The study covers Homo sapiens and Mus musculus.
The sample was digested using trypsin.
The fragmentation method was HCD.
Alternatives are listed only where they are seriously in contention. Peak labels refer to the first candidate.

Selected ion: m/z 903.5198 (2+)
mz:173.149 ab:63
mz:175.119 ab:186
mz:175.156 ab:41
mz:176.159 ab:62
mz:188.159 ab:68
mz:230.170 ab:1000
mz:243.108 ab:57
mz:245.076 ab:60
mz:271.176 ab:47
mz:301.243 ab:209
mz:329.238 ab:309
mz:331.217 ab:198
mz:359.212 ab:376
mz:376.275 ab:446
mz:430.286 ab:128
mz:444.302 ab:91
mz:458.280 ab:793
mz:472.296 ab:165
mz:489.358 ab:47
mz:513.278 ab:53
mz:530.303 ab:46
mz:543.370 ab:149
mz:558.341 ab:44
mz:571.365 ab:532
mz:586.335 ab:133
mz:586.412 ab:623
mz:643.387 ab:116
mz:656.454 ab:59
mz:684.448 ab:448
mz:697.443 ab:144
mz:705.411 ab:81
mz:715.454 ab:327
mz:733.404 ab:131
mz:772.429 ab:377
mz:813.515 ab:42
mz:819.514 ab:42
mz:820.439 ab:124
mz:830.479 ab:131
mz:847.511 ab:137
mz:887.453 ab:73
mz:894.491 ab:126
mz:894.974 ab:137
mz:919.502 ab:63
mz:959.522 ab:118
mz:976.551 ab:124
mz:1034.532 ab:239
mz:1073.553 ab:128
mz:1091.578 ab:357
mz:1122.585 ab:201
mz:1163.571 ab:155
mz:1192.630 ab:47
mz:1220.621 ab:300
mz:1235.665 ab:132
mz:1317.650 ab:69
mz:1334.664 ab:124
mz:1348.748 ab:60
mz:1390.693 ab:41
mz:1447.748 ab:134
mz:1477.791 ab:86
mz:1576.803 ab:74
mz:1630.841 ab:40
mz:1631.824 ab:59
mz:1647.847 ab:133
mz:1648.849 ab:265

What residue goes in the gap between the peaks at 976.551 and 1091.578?
A difference of 115.027 is observed; it matches aspartate (D), residue mass 115.027.

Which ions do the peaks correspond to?
whole tag: 230.170
internal-ED: 245.076
a1: 301.243
b1: 329.238
y1: 376.275
a2: 430.286
b2: 458.280
y2: 489.358
a3: 543.370
b3: 571.365
y3: 586.412
a4: 656.454
b4: 684.448
y4-H2O: 697.443
y4: 715.454
a5: 819.514
y5: 830.479
b5: 847.511
y6: 959.522
b6: 976.551
b7: 1091.578
y7: 1122.585
a8: 1192.630
b8: 1220.621
y8: 1235.665
y9: 1348.748
y10: 1477.791

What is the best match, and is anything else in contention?
(+229.16)-VEILYEDEPLK(+229.16)
ID confidence: high, 99%
Not ruled out: none found

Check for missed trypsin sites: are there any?
No site was missed.